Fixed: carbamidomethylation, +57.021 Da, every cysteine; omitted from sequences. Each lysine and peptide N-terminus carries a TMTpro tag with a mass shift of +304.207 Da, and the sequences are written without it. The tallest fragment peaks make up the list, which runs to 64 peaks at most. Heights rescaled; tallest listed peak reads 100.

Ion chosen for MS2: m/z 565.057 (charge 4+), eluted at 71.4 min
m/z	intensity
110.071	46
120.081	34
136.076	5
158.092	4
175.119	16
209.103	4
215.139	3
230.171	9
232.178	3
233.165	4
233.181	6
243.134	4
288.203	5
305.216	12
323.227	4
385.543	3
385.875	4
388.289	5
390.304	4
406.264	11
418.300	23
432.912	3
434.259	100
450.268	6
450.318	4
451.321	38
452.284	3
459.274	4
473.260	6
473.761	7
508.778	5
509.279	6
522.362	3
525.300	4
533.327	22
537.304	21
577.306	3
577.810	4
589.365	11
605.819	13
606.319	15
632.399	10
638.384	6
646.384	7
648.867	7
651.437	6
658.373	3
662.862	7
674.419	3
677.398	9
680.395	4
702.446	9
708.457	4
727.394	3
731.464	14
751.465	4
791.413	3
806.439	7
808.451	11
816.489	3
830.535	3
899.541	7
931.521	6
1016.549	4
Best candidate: IDFQHAHGLQELEFIR, very high, 99%
Modifications: only the fixed ones | Molecular formula: C97[13C]7H158N26[15N]2O28 | Intensity explained: 42% | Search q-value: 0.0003 | Observed mass: 2256.199 Da | Residues whose order the peaks leave open: L9-Q10, L12-F14
Explained peaks:
110.071	imm(H)
120.081	imm(F)
158.092	y1-NH3
175.119	y1
288.203	y2
305.216	cleaved tag
390.304	a1
418.300	b1
473.260	b5(2+)
473.761	b5(2+) M+1
508.778	b6(2+)
509.279	b6(2+) M+1
533.327	b2
577.306	b7(2+)
577.810	b7(2+) M+1
605.819	b8(2+)
606.319	b8(2+) M+1
677.398	y5
680.395	b3
806.439	y6
808.451	b4
1016.549	b6

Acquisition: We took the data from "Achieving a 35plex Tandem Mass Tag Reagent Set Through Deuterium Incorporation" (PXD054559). The sample originates from Homo sapiens. Recorded for this sample: material: cells. Enzyme: trypsin. The technique used to fragment the peptides was HCD.